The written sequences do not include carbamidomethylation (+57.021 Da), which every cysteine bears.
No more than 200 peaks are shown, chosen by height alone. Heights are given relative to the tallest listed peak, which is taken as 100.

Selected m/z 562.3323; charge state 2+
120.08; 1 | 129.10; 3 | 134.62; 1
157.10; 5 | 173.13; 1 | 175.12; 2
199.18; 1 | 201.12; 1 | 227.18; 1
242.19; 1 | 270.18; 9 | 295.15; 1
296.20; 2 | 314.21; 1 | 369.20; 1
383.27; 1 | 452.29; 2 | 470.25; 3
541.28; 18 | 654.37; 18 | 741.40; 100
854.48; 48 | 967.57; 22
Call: (carb)-ILISLATGHR 90%
Modified residues: carbamylation on the N-terminus | Chemical formula: C49H86N16O14 | Monoisotopic mass: 1122.6509 Da | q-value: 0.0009 | Source protein: Annexin A6 (ANXA6, P08133) | Protein positions: 500-509 | Taxon: Homo sapiens | Precursor neutral mass: 1122.650 Da | Residues whose order the peaks leave open: G8-H9
Fragment matches: 129.10 = a1; 157.10 = b1; 173.13 = int. IS-CO; 175.12 = y1; 199.18 = int. LI-CO; 201.12 = int. IS; 227.18 = int. LI; 242.19 = a2; 270.18 = b2; 295.15 = y2-NH3; 369.20 = y3; 383.27 = b3; 452.29 = b4-H2O; 470.25 = y4; 541.28 = y5; 654.37 = y6; 741.40 = y7; 854.48 = y8; 967.57 = y9

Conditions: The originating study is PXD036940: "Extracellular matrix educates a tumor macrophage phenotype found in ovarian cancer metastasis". The sample analysed here came from Homo sapiens. Experimental condition: clinical group: ovarian cancer metastasis; extract: ECM enrichment, urea solubilization, trypsin digest. Enzyme used for proteolysis: trypsin. Instrument | Q Exactive.